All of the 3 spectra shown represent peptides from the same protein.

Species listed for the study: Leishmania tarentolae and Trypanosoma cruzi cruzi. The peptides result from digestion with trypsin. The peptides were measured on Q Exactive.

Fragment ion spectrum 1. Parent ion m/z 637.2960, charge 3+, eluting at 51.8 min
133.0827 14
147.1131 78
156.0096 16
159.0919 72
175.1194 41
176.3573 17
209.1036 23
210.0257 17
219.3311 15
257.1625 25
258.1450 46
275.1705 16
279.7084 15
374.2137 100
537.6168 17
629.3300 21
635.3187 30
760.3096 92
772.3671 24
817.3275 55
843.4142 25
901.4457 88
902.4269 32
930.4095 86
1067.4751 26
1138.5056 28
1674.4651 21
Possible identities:
  RNEMNDGLHAHSSWQK, confident, 99%
Identified fragments: 147.1131 -> y1; 159.0919 -> imm. W; 209.1036 -> internal HA; 257.1625 -> y2-18; 258.1450 -> y2-17; 275.1705 -> y2; 635.3187 -> y5; 760.3096 -> b6; 772.3671 -> y6; 817.3275 -> b7; 843.4142 -> y7; 930.4095 -> b8; 1067.4751 -> b9; 1138.5056 -> b10

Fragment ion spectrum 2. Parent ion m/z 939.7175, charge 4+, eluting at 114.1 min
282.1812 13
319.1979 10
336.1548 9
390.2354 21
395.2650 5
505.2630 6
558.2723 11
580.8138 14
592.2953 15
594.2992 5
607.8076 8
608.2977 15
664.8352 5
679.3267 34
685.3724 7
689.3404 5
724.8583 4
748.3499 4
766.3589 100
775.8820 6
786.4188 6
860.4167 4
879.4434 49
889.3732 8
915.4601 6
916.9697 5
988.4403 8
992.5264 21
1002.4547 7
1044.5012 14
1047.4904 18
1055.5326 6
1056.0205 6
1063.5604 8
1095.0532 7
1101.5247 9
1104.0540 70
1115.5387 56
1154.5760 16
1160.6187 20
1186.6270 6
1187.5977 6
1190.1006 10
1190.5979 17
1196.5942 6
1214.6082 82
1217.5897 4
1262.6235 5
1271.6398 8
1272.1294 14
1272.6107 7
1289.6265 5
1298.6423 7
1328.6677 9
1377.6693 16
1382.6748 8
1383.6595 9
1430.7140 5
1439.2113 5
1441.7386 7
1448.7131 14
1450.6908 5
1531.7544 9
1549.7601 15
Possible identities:
  LLTGYHTEEAVYATPNYGDRVSGTPALLSSSDAATK, confident, 99%
Identified fragments: 282.1812 -> internal PAL; 319.1979 -> y3; 336.1548 -> internal YAT; 390.2354 -> y4; 395.2650 -> internal PALL; 505.2630 -> y5; 558.2723 -> b10^2; 580.8138 -> y12^2; 592.2953 -> y6; 607.8076 -> b11^2; 679.3267 -> y7; 685.3724 -> b6; 689.3404 -> b12^2; 724.8583 -> b13^2; 748.3499 -> y8-18; 766.3589 -> y8; 786.4188 -> b7; 879.4434 -> y9; 915.4601 -> b8; 916.9697 -> y19^2; 992.5264 -> y10; 1044.5012 -> b9; 1055.5326 -> y21^2; 1063.5604 -> y11; 1095.0532 -> y22-18^2; 1104.0540 -> y22^2; 1115.5387 -> b10; 1154.5760 -> y23^2; 1160.6187 -> y12; 1190.1006 -> y24^2; 1190.5979 -> y24^2 iso1; 1196.5942 -> b11-18; 1214.6082 -> b11; 1262.6235 -> y25-18^2; 1289.6265 -> b24-18^2; 1377.6693 -> b12; 1382.6748 -> b26^2; 1439.2113 -> b27^2; 1448.7131 -> b13; 1531.7544 -> b14-18; 1549.7601 -> b14

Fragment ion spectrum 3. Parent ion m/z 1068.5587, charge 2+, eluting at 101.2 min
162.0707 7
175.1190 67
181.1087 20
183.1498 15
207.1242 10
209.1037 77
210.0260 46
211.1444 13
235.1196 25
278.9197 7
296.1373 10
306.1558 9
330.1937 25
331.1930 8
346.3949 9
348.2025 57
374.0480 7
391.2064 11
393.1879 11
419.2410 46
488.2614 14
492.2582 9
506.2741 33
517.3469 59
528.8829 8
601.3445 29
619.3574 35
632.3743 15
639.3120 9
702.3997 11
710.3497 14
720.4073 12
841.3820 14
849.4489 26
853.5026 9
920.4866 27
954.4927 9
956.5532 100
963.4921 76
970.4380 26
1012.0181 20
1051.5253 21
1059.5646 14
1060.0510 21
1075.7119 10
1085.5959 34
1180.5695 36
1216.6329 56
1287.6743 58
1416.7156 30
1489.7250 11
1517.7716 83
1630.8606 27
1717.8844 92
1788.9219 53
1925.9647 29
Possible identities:
  LPHASLTEAMEPVQDTLKR, confident, 99%
Identified fragments: 175.1190 -> y1; 181.1087 -> internal HA-28; 183.1498 -> a2; 207.1242 -> internal PH-28; 209.1037 -> internal HA; 211.1444 -> b2; 235.1196 -> internal PH; 296.1373 -> internal HAS; 306.1558 -> internal PHA; 330.1937 -> b3-18; 348.2025 -> b3; 393.1879 -> internal PHAS; 419.2410 -> b4; 488.2614 -> b5-18; 506.2741 -> b5; 517.3469 -> y4; 601.3445 -> b6-18; 619.3574 -> b6; 632.3743 -> y5; 639.3120 -> b12^2; 702.3997 -> b7-18; 720.4073 -> b7; 849.4489 -> b8; 920.4866 -> b9; 954.4927 -> y17-18^2; 956.5532 -> y8; 963.4921 -> y17^2; 1012.0181 -> y18^2; 1051.5253 -> b10; 1059.5646 -> prec-18^2; 1060.0510 -> prec-17^2; 1085.5959 -> y9; 1180.5695 -> b11; 1216.6329 -> y10; 1287.6743 -> y11; 1416.7156 -> y12; 1517.7716 -> y13; 1630.8606 -> y14; 1717.8844 -> y15; 1788.9219 -> y16; 1925.9647 -> y17

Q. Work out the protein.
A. Uncharacterized protein (LtaPh_3522600, A0A640KTP1, Leishmania tarentolae).

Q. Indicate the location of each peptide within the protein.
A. LLTGYHTEEAVYATPNYGDRVSGTPALLSSSDAATK (63-98), LPHASLTEAMEPVQDTLKR (174-192), RNEMNDGLHAHSSWQK (260-275).

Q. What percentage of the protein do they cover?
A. That is 71 of 291 residues, so 24%.